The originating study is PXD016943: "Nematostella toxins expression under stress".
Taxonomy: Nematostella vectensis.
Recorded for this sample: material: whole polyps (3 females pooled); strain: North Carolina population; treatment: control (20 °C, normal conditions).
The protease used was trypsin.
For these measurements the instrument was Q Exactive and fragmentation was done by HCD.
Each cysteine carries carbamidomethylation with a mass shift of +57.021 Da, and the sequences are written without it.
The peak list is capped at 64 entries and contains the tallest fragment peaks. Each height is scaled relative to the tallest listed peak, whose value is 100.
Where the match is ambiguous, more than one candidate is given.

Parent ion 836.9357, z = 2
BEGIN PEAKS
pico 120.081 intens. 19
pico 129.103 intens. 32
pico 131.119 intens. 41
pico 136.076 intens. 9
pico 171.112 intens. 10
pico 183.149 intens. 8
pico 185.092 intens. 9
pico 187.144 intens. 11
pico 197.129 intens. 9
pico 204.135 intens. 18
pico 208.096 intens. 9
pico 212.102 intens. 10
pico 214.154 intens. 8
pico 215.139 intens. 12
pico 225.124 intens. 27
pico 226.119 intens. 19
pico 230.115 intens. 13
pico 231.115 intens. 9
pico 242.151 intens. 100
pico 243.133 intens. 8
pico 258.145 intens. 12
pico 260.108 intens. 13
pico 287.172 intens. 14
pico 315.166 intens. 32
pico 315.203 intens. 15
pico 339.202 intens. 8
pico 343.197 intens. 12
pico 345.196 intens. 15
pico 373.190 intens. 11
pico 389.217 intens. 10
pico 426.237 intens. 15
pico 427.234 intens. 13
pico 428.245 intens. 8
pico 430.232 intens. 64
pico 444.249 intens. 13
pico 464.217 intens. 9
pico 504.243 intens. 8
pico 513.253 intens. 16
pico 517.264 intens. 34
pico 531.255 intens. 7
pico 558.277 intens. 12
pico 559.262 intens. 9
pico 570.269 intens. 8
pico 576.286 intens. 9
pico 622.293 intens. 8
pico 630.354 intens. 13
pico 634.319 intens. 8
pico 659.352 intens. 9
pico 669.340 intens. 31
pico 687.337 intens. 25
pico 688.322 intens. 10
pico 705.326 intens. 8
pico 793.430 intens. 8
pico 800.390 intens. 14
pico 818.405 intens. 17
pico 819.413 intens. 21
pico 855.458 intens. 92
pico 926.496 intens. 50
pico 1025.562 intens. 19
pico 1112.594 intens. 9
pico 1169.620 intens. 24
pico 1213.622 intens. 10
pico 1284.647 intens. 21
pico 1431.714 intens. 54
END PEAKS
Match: LQFDGSVAPQLSPEGK 0.99
Monoisotopic mass: 1671.8468 Da | Matched intensity: 62% | Bonds covered: 11 of 15 | From protein: PB1 domain-containing protein (NEMVEDRAFT_v1g243127, A7S631) | Residues: 414-429
Annotation: imm F = 120.08, y1-H2O = 129.10, int VA = 171.11, int SP = 185.09, y2 = 204.14, a2 = 214.15, b2-NH3 = 225.12, int PQ = 226.12, b2 = 242.15, int SVA = 258.15, y3-H2O = 315.17, int PQL = 339.20, b3 = 389.22, int PQLS = 426.24, y4 = 430.23, b4 = 504.24, y5 = 517.26, y6 = 630.35, y13-NH3++ = 634.32, b8-H2O = 800.39, b8 = 818.41, y8 = 855.46, y9 = 926.50, y10 = 1025.56, y11 = 1112.59, y12 = 1169.62, y13 = 1284.65, y14 = 1431.71